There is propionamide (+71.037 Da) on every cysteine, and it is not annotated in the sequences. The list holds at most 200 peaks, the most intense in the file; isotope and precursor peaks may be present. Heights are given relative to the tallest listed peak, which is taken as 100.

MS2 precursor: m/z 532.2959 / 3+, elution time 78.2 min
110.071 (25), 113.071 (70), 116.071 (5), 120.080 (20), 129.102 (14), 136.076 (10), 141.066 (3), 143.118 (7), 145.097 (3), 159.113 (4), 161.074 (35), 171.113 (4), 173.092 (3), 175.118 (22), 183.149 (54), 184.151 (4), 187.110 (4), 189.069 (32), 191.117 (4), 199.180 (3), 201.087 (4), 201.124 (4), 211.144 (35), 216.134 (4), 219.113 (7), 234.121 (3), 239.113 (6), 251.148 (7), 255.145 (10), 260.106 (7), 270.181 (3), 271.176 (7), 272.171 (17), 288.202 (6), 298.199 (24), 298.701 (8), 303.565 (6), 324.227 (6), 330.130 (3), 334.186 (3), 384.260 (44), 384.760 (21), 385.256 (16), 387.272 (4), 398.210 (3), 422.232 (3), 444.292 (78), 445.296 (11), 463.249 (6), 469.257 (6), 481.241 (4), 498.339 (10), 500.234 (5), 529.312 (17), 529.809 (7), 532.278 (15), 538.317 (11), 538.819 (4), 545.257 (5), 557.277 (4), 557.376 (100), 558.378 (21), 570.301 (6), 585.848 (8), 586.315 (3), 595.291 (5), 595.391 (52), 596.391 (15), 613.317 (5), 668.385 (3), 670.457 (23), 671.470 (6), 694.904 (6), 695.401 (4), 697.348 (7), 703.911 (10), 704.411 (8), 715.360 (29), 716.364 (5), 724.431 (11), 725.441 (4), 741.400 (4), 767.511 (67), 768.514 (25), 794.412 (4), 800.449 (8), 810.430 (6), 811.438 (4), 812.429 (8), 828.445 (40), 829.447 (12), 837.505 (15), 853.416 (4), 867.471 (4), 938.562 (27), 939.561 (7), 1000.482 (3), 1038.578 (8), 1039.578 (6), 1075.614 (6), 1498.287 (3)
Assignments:
m/z 110.071: Imm-H
m/z 120.080: Imm-F
m/z 161.074: a2
m/z 175.118: y1
m/z 189.069: b2
m/z 255.145: y2-NH3
m/z 260.106: b3
m/z 272.171: y2
m/z 298.199: y5++
m/z 298.701: y5++ M+1
m/z 324.227: internal PLI
m/z 385.256: y3
m/z 469.257: internal AFLH
m/z 481.241: internal HTLE
m/z 498.339: y4
m/z 529.312: y9-H2O++
m/z 529.809: y9-H2O++ M+1
m/z 538.317: y9++
m/z 538.819: y9++ M+1
m/z 585.848: y10-H2O++
m/z 595.391: y5
m/z 596.391: y5 M+1
m/z 668.385: y11++
m/z 694.904: y12-H2O++
m/z 695.401: y12-H2O++ M+1
m/z 703.911: y12++
m/z 704.411: y12++ M+1
m/z 724.431: y6
m/z 725.441: y6 M+1
m/z 837.505: y7
m/z 938.562: y8
m/z 939.561: y8 M+1
m/z 1000.482: b9
m/z 1075.614: y9
Ranked matches:
  GMAFLHTLEPLIPR (prob. 0.99)
Modifications: none | Elemental formula: C74H119N19O18S | Theoretical neutral mass: 1593.8701 Da | Intensity explained: 34% | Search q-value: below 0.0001 | Protein: Scaffold protein ILK (ILK, Q3SWY2) | Protein positions: 304-317 | Species: Bos taurus | Observed mass: 1593.866 Da
Probably mixed in: SKAEELGLPILGVLR, charge 3, m/z 532.32; its peaks: b2 216.134, y2 288.202, y3 387.272, y4 444.292, b5 545.257, y5 557.376, y6 670.457, b7 715.360, y7 767.511, b8 828.445, b10 1038.578

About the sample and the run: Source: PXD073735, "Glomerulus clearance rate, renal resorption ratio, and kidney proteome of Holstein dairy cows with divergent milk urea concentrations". The sample analysed here came from Bos taurus. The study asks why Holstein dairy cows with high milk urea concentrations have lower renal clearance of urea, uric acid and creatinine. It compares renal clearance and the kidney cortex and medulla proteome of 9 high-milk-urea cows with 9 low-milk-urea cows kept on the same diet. Experimental condition: strain: German Holstein; material: kidney cortex and medulla; medium: total mixed ration, 15% crude protein. Cleavage enzyme: trypsin. Tandem mass spectra were obtained on Q Exactive HF.